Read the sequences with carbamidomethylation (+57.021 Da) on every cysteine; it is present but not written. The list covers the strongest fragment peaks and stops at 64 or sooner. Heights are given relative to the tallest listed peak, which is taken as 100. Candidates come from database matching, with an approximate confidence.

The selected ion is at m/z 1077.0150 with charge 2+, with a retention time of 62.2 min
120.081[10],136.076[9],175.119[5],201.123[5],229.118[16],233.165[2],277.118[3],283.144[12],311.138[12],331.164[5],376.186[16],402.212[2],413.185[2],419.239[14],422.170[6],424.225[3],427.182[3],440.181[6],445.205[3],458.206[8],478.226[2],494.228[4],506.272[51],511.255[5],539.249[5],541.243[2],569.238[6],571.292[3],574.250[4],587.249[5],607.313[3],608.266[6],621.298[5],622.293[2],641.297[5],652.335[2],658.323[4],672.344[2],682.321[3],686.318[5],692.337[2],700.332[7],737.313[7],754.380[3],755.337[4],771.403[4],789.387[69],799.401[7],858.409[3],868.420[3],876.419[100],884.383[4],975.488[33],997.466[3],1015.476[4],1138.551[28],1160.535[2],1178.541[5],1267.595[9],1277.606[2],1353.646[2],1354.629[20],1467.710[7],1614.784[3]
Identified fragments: 175.12: y1 +R; 419.24: y3 +PF; 506.27: y4 +S; 621.30: y5 +D; 692.34: y6 +A; 789.39: y7 +P; 876.42: y8 +S; 975.49: y9 +V; 1138.55: y10 +Y; 1267.60: y11 +Q(+0.98); 1354.63: y12 +S; 1467.71: y13 +L; 1614.78: y14 +F; 229.12: b2 +VE; 376.19: b3 +F; 539.25: b4 +Y; 686.32: b5 +F; 799.40: b6 +L; 1015.48: b8 +SQ(+0.98); 1178.54: b9 +Y; 1277.61: b10 +V; 402.21: y3-NH3; 858.41: y8-H2O; 868.42: b7-H2O; 997.47: b8-H2O; 1160.54: b9-H2O; 201.12: a2; 511.26: a4; 658.32: a5; 771.40: a6; 277.12: EF internal; 283.14: FY-CO internal; 311.14: FY internal; 422.17: EFY-H2O internal; 424.23: YFL internal; 440.18: EFY internal; 458.21: FYF internal; 571.29: FYFL internal; 587.25: EFYF internal; 120.08: immonium F; 136.08: immonium Y
Putative peptide: VEFYFLSQ(+0.98)YVSPADSPFR
Reliability: 99%
Mods: deamidation on Q8 | Precursor error: +0.1 ppm | Explained intensity: 86% | Bonds covered: 15 of 17 | Protein match: Transferrin receptor protein 2 (TFR2, Q9UP52) | Order not fixed by the main ion series: V1-E2, P16-F17

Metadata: In terms of species, the sample is from Homo sapiens. Protein cleavage by trypsin. Fragmentation = HCD.